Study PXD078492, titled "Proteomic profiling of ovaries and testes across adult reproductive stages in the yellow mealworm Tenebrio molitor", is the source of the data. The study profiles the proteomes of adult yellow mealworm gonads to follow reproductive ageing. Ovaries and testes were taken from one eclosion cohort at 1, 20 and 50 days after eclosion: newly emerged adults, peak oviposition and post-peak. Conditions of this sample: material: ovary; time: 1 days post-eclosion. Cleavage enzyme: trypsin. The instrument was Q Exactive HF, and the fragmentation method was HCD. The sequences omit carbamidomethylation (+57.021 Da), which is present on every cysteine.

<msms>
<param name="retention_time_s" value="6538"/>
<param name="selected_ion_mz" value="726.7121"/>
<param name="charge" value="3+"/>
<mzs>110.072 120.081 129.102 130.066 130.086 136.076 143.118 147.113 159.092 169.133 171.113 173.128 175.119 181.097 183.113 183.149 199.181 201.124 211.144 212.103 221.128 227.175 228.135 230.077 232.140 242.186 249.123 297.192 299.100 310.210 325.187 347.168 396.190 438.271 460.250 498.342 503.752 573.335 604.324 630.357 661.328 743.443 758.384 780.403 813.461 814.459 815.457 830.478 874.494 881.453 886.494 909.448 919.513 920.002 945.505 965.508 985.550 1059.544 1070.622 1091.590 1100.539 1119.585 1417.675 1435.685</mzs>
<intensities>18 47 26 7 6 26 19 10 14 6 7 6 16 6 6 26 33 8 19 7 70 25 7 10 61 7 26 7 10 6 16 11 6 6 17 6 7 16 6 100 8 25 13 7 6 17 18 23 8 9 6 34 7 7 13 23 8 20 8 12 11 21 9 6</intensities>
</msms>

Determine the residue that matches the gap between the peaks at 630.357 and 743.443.
The gap equals 113.086 and corresponds to leucine or isoleucine (L/I), which has a residue mass of 113.084.

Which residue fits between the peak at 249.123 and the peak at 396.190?
The spacing comes out at 147.067. That corresponds to phenylalanine (F), residue mass 147.068.

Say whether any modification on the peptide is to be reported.
None to report.

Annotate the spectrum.
y6 at 630.357; a2 at 221.128; y2 at 232.140; immonium F at 120.081; b7 at 909.448; int. LL-CO at 199.181; b2 at 249.123; int. PI-CO at 183.149; y7 at 743.443; int. LL at 227.175; y17++ at 965.508; y8 at 830.478; b9 at 1119.585; y10 at 1059.544; int. PI at 211.144; int. IG-CO at 143.118; y4 at 460.250; int. PIN at 325.187; y1 at 175.119; y5 at 573.335; y9 at 945.505; a9 at 1091.590; y3 at 347.168; int. ND at 230.077; a7 at 881.453; b12-H2O at 1417.675; int. SI at 201.124; int. IG at 171.113; b8++ at 503.752; b6 at 780.403; int. IN at 228.135; b3 at 396.190; int. SI-H2O at 183.113; int. SI-CO at 173.128; b12 at 1435.685

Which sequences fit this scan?
TFFIRDEPINDSIGLLDGR
Assignment confidence: confident

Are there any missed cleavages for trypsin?
The missed-cleavage count is 1, with no cut after R5.

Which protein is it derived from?
aralkylamine N-acetyltransferase (GEV33_000900, A0A8J6HY92), residues 48 to 66 (not unique: other genes encoding it, 2).

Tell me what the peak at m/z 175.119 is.
m/z 175.119 is identified as y1, representing the last residue (R), charge 1+.

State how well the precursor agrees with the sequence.
The calculated m/z comes out at 726.7112, for an error of +1.3 ppm.